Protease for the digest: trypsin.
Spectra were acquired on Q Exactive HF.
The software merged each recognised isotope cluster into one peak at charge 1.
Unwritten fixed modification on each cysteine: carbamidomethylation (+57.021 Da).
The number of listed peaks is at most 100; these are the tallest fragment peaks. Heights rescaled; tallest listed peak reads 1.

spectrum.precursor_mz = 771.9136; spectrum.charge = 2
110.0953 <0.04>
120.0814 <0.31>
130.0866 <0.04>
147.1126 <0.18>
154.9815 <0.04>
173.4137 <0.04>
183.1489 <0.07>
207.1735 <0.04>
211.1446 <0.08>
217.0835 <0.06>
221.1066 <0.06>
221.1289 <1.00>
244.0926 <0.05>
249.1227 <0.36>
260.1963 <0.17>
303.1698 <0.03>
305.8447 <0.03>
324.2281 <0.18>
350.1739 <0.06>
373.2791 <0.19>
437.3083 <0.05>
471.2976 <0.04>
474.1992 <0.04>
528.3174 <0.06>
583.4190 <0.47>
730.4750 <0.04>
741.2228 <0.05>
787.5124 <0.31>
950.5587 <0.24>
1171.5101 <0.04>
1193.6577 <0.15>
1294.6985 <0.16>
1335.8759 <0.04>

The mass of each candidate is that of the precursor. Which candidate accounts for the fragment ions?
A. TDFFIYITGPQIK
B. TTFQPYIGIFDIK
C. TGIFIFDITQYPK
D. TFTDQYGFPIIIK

Option D. Counting the matched b and y ions gives 3 for A, 4 for B, 1 for C and 11 for D.

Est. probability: 99%
Peak identities:
Imm-F: 120.0814
y1-NH3+: 130.0866
y1+: 147.1126
int(PI-CO): 183.1489
int(PI): 211.1446
int(TD): 217.0835
a2+: 221.1289
int(DQ): 244.0926
b2+: 249.1227
y2+: 260.1963
int(PII): 324.2281
b3+: 350.1739
y3+: 373.2791
int(PIII): 437.3083
int(FPII): 471.2976
y5+: 583.4190
y6+: 730.4750
y7+: 787.5124
y8+: 950.5587
y10+: 1193.6577
y11+: 1294.6985